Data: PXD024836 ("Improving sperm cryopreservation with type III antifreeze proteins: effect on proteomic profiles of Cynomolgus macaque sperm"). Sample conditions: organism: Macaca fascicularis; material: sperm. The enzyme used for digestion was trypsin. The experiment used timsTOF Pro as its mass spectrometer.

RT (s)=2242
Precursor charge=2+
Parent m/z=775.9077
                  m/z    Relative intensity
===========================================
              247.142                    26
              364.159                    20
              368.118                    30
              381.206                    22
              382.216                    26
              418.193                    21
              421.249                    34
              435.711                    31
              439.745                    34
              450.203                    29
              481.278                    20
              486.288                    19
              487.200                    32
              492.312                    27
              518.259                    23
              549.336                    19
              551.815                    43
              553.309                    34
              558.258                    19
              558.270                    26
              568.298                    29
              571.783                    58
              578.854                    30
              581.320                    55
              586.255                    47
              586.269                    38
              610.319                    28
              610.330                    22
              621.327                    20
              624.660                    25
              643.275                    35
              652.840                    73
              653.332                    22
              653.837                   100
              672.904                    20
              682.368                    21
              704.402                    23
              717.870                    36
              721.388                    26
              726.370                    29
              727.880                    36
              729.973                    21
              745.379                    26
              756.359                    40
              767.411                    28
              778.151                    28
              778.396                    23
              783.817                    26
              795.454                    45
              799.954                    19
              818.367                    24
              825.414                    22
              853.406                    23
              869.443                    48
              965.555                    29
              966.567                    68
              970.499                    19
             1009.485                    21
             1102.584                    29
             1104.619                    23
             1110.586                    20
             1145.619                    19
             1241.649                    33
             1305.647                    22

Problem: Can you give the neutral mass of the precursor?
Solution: Mass (neutral) 1549.801 Da, computed as (m/z − 1.00728) × 2.

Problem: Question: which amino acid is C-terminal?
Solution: Lysine (K)

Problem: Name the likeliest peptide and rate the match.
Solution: VFSDHGLLTTVAYK
How sure: confident, 99%

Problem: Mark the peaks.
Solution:
b_2+: 247.142
y_3+: 381.206
internal HGLL: 421.249
y_10++: 551.815
a_5+: 558.258
y_5+: 581.320
b_5+: 586.255
b_12++: 621.327
b_6+: 643.275
y_12++: 652.840
y_6+: 682.368
y_13-NH3++: 717.870
y_13++: 726.370
b_7+: 756.359
y_7+: 795.454
b_8+: 869.443
y_9+: 965.555
b_9+: 970.499
b_12+: 1241.649

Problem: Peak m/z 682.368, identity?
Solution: At m/z 682.368 the ion is y_6+, which denotes the last 6 residues (TTVAYK), charge 1+.

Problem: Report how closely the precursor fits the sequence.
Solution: Theory gives m/z 775.9143; the error is then -8.5 ppm.